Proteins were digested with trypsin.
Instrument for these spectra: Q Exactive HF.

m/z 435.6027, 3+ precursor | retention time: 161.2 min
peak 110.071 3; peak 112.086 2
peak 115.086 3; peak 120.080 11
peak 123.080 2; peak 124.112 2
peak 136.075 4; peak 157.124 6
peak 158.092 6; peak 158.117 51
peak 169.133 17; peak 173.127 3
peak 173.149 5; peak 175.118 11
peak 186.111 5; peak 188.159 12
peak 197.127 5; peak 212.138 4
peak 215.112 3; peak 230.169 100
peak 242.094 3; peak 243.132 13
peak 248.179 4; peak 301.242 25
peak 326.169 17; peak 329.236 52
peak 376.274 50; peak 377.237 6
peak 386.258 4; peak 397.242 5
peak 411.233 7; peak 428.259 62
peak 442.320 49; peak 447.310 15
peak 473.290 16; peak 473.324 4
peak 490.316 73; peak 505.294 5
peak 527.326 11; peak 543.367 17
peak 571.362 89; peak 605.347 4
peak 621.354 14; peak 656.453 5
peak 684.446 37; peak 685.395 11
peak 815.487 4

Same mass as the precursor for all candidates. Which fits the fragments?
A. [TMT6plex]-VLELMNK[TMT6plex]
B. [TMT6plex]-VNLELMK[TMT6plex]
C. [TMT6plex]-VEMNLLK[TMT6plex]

Select A ([TMT6plex]-VLELMNK[TMT6plex]).

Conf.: very high, 99%
Peak labels: 376.27 y1, 490.32 y2, 621.35 y3, 329.24 b1, 442.32 b2, 571.36 b3, 684.45 b4, 815.49 b5, 473.29 y2-NH3, 301.24 a1, 543.37 a3, 656.45 a4, 243.13 int. LE, 230.17 intact tag